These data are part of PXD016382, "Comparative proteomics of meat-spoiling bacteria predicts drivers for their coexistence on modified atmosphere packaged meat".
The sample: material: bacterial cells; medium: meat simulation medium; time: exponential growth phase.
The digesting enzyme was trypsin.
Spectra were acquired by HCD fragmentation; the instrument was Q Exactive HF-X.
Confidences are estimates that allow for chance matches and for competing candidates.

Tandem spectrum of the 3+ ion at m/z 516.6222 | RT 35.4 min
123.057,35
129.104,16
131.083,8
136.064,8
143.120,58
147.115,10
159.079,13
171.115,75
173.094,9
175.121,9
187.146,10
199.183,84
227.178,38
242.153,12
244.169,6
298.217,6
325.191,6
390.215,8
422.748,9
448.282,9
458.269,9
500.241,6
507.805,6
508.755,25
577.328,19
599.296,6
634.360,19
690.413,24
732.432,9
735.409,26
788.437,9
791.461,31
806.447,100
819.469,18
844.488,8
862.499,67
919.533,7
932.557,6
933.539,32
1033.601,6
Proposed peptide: TGEQVTLSSDAALKK - very likely, 90%
Modified residues: none
Formula: C65H114N18O25
Precursor mass error: +15.8 ppm
Bonds covered: 6 of 14
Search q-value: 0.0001
Measured neutral mass: 1546.845 Da
Fragment ions: y1-H2O (129.104), a2 (131.083), y1 (147.115), b2 (159.079), y9-NH3++ (458.269), y7 (732.432), y8 (819.469), y9 (932.557), y10 (1033.601)
Likely also present: VAATLETTVK/2 at m/z 516.81, with b2 (171.115), b3 (242.153), y4 (448.282), y5 (577.328), y6 (690.413), y7 (791.461), y8 (862.499), y9 (933.539)